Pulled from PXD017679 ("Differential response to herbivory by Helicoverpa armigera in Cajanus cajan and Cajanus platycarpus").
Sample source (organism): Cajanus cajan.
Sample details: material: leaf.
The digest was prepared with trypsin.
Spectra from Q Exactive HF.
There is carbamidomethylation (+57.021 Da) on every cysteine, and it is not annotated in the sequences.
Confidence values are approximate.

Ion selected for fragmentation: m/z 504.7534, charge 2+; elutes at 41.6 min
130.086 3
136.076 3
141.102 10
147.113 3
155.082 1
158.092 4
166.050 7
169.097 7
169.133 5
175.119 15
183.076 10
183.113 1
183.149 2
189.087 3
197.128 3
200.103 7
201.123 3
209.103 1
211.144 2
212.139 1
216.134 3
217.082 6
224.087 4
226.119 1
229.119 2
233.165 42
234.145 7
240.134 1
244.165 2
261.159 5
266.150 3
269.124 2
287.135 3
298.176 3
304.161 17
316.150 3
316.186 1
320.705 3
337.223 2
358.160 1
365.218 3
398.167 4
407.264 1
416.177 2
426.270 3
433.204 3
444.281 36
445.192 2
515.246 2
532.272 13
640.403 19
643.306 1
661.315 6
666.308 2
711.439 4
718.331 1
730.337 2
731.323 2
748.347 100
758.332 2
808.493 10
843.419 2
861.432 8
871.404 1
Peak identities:
| m/z | ion |
|---|---|
| 175.12 | y1 |
| 304.16 | y2 |
| 433.20 | y3 |
| 532.27 | y4 |
| 661.32 | y5 |
| 748.35 | y6 |
| 861.43 | y7 |
| 261.16 | b2 |
| 158.09 | y1-NH3 |
| 287.14 | y2-NH3 |
| 416.18 | y3-NH3 |
| 515.25 | y4-NH3 |
| 643.31 | y5-H2O |
| 730.34 | y6-H2O |
| 731.32 | y6-NH3 |
| 843.42 | y7-H2O |
| 233.17 | a2 |
| 183.11 | int IS-H2O |
| 189.09 | int SE-CO |
| 201.12 | int IS |
| 217.08 | int SE |
| 229.12 | int EV |
| 316.15 | int SEV |
| 358.16 | int EVE |
| 445.19 | int SEVE |
Potential peptides:
- FISEVEER, 0.99
Elemental formula: C44H69N11O16; Precursor error: -0.1 ppm; Share of listed intensity explained: 58%; Backbone bonds with an ion: 7 of 7; Protein: Strictosidine synthase 1 (KK1_032056, A0A151RUX1); Order not fixed by the main ion series: none
Another precursor seems to contribute: AQPAPVPLSK/2 at m/z 504.30, with y1 147.11, b2 200.10, y2 234.15, y4 444.28, y6 640.40, y7 711.44, y8 808.49